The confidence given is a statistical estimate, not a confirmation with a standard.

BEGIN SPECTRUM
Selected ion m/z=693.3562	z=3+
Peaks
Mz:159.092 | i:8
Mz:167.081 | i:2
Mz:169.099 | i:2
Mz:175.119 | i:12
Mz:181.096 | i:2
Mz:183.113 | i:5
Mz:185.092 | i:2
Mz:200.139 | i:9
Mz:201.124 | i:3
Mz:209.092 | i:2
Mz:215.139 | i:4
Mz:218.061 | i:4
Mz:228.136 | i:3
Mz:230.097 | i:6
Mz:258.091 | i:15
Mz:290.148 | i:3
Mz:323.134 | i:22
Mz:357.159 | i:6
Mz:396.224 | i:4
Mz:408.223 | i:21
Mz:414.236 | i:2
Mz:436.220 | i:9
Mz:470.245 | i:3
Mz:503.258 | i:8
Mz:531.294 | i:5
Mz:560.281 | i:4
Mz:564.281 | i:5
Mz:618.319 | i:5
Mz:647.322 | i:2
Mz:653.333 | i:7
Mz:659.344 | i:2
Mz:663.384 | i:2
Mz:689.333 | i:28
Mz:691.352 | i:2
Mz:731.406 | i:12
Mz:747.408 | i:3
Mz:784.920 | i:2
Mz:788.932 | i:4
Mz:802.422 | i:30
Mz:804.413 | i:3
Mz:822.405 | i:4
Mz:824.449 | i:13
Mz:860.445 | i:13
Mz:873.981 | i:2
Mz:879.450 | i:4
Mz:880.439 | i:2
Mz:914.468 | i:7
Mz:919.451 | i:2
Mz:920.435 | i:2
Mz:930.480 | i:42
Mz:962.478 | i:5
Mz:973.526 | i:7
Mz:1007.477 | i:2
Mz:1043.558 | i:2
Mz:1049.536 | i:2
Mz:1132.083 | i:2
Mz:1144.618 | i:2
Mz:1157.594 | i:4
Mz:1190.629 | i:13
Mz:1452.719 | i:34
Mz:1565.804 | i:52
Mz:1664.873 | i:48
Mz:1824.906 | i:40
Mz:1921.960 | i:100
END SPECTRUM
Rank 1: GVPC[+57.0215]VLFDEASRPGGVVYR
Est. probability: 0.99
Modifications: carbamidomethylation on C4 | Chemical formula: C92H144N26O27S | Calculated mass: 2077.0415 Da | Bonds covered: 10 of 18 | From protein: Hydrogen cyanide synthase subunit HcnB (hcnB, Q9I1S2) | Residues: 25-43 | Measured neutral mass: 2077.047 Da | Order not fixed by the main ion series: G1-V2, A10-R12, P13-Y18
Annotated peaks: 175.12 is y_1, 747.41 is y_7, 531.29 is y_10^2, 1190.63 is y_11, 653.33 is y_12^2, 1452.72 is y_13, 1565.80 is y_14, 1664.87 is y_15, 1824.91 is y_16, 1921.96 is y_17, 973.53 is y_9-17, 230.10 is internal-PC[+57.0215]-28, 258.09 is internal-PC[+57.0215], 357.16 is internal-VPC[+57.0215], 470.25 is internal-PC[+57.0215]VL

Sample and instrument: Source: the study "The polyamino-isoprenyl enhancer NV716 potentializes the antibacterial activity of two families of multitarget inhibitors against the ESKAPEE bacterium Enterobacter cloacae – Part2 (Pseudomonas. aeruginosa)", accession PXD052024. organism=Pseudomonas aeruginosa BWHPSA046. Sample conditions: strain: PAO1; material: total cell lysate; extract: streptavidin enrichment of desthiobiotin-clicked proteins. The digest was prepared with trypsin. Measurements were performed with Q Exactive Plus as the instrument. Charge deconvolution was applied to those fragments whose charge was readable.